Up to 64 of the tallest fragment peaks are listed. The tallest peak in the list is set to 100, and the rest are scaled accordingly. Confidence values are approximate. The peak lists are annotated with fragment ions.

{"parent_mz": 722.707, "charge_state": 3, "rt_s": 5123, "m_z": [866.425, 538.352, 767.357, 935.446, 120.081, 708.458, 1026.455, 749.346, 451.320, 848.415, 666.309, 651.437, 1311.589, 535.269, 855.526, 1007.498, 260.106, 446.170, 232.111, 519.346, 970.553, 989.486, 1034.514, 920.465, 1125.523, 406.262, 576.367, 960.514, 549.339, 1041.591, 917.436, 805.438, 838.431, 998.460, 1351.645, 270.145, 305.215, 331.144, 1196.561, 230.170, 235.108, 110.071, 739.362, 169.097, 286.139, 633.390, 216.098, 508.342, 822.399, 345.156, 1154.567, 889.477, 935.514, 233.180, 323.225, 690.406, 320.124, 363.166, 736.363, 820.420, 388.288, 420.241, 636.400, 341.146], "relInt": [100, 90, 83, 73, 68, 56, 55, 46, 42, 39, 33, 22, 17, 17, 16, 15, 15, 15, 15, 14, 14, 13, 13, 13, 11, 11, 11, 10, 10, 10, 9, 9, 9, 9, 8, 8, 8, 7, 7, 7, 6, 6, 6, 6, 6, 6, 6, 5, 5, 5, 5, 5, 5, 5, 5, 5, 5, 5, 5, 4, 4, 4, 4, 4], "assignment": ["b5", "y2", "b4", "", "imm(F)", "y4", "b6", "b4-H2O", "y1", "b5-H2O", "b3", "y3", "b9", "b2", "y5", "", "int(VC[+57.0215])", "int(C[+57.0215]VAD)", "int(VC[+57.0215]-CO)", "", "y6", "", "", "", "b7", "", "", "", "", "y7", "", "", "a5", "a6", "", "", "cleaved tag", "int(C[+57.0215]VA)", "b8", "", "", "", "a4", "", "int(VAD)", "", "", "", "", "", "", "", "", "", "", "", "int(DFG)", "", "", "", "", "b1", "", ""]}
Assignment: [+304.2071]-DDMTVC[+57.0215]VADFGLSK[+304.2071] (99%)
PTMs: a TMTpro tag on the N-terminus, carbamidomethylation on C6 and a TMTpro tag on K14 | Calculated monoisotopic mass: 2165.0994 Da | Source protein: Tyrosine-protein kinase Mer (Mertk, P57097) | Residues: 728-741 | Species: Rattus norvegicus | Precursor neutral mass: 2165.099 Da | Residues the ladder does not order: none

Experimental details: Sample species: Rattus norvegicus. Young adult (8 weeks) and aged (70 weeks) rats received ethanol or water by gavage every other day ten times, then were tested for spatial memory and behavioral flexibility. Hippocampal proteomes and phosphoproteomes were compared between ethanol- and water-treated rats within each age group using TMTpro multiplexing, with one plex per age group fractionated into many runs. Sample conditions: material: hippocampus; time: aged (70 weeks old at start); tmt mix: ethanol gavage and water gavage rats; fraction: 1. Proteins were digested with trypsin. The instrument was Q Exactive HF.